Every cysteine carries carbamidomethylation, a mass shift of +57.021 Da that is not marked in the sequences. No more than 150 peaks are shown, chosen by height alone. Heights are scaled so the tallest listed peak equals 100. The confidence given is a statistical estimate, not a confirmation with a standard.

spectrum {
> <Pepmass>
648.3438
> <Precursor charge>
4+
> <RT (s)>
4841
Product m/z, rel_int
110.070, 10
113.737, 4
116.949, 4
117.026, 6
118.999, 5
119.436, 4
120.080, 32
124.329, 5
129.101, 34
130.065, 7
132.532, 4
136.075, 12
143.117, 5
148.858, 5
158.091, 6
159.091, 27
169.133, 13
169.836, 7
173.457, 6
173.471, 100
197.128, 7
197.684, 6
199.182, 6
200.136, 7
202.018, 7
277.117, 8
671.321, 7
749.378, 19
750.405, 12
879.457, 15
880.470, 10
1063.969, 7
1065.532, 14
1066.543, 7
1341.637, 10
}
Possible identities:
  AKQIVWNGPVGVFEWEAFARGTK, 0.60
Precursor neutral mass: 2589.346 Da
Matched peaks: Imm-F 120.080, y1-H2O 129.101, Imm-W 159.091, b2 200.136, y11++ 671.321, y8 879.457, y9 1065.532, y9 13C 1066.543, y11 1341.637

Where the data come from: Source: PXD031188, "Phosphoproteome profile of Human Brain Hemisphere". Taxonomy: Homo sapiens. Recorded for this sample: material: brain, cerebellar vermis; hemisphere: left; extract: TiO2 phosphopeptide enrichment. Protein digestion was performed with trypsin. Instrument and fragmentation method: Orbitrap Fusion, HCD.